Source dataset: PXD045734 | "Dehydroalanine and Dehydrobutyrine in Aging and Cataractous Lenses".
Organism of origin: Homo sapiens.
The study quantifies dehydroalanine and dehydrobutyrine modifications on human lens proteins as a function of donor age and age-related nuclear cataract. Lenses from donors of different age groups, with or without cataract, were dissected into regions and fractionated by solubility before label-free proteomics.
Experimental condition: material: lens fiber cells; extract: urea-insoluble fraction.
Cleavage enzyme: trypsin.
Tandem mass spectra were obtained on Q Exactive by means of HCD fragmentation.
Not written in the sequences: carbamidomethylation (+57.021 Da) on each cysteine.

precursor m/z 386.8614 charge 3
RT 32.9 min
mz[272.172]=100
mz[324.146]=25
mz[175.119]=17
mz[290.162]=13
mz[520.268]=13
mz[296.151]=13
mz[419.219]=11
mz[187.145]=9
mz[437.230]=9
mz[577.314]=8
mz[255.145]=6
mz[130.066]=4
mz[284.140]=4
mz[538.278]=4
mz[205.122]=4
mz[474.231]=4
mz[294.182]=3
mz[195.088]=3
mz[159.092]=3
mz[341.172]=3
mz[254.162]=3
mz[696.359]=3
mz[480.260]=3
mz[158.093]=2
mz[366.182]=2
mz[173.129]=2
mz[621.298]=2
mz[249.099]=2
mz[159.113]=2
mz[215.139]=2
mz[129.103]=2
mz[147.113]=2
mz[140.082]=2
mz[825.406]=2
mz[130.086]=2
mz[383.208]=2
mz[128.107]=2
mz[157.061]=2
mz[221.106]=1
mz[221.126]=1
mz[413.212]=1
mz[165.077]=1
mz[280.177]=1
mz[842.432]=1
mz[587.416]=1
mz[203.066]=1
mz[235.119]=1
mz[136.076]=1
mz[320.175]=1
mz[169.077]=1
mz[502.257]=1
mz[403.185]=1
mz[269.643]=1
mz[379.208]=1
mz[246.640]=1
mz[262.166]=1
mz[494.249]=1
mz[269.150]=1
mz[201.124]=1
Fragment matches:
* 158.093 = y1-NH3
* 159.092 = imm. W
* 175.119 = y1
* 187.145 = internal IT-CO
* 203.066 = internal SD
* 215.139 = internal IT
* 254.162 = y2-H2O
* 255.145 = y2-NH3
* 269.643 = b4²⁺
* 272.172 = y2
* 296.151 = a2
* 324.146 = b2
* 419.219 = b3-H2O
* 437.230 = b3
* 474.231 = y4
* 502.257 = y8-H2O²⁺
* 520.268 = b4-H2O
* 538.278 = b4
* 621.298 = y5
Candidate peptides:
* HWITFSDPR [very high]
Modifications: none; Molecular formula: C54H75N15O14; Theoretical neutral mass: 1157.5618 Da; Mass error: +0.5 ppm; Cleavages seen: 6 of 8; Protein's organism: Homo sapiens; Order not shown by the fragments: H1-W2, S6-D7